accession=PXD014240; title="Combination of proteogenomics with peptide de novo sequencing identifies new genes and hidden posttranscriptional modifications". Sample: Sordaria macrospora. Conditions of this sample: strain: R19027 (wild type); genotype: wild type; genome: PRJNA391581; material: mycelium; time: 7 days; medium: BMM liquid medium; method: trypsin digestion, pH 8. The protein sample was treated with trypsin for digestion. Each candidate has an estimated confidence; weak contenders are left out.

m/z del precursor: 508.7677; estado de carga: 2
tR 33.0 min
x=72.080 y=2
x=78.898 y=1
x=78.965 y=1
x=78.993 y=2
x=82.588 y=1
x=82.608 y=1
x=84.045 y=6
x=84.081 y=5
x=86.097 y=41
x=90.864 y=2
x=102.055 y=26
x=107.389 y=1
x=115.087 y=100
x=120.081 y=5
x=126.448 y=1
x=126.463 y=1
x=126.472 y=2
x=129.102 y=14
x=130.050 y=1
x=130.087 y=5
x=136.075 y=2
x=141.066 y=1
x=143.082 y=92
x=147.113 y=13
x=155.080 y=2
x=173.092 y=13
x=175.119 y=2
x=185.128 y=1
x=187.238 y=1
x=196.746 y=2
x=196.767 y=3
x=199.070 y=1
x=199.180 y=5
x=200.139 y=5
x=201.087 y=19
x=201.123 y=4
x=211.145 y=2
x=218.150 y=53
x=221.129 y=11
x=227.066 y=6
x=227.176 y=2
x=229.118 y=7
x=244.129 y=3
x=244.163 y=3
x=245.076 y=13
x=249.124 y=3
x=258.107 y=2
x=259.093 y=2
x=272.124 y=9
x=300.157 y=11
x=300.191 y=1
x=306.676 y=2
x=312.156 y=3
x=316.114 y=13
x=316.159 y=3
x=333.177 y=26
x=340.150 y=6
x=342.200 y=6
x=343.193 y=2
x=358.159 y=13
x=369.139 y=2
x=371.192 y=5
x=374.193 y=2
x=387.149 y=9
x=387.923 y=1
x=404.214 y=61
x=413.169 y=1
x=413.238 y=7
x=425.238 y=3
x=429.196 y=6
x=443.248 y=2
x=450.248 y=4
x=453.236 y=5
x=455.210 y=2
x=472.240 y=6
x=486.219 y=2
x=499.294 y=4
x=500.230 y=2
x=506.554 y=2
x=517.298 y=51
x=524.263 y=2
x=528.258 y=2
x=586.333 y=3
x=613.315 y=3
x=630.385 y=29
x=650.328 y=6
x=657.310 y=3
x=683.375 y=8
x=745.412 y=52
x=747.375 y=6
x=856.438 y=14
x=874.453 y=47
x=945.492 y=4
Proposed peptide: AAEDLLADAK (confident, 99%)
Elemental formula: C43H73N11O17; Theoretical neutral mass: 1015.5186 Da; Precursor error: +2.2 ppm; Intensity explained: 87%; Bond coverage: 9 of 9; Observed mass: 1015.521 Da; Order taken from the database: none
What each peak is:
| m/z | ion |
|---|---|
| 115.09 | a2 |
| 143.08 | b2 |
| 404.21 | y4 |
| 218.15 | y2 |
| 745.41 | y7 |
| 517.30 | y5 |
| 874.45 | y8 |
| 86.10 | imm(L/I) |
| 630.39 | y6 |
| 102.06 | imm(E) |
| 333.18 | y3 |
| 201.09 | int AE |
| 129.10 | y1-H2O |
| 856.44 | y8-H2O |
| 245.08 | int ED |
| 316.11 | int AED |
| 358.16 | int EDL |
| 173.09 | int AE-CO |
| 147.11 | y1 |
| 300.16 | int LAD |
| 272.12 | b3 |
| 387.15 | b4 |
| 229.12 | int DL |
| 413.24 | int DLLA |
| 227.07 | int ED-H2O |
| 342.20 | int DLL |
| 340.15 | int EDL-H2O |
| 84.05 | imm(E-H2O) |
| 429.20 | int AEDL |
| 472.24 | a5 |
| 84.08 | imm(K-NH3) |
| 130.09 | y1-NH3 |
| 371.19 | int LADA |
| 199.18 | int LL-CO |
| 200.14 | y2-H2O |
| 945.49 | y9 |
| 201.12 | y2-NH3 |
| 244.13 | a3 |
| 613.32 | b6 |
| 500.23 | b5 |
| 369.14 | b4-H2O |
| 227.18 | int LL |
| 258.11 | int ADA |
| 185.13 | int LA |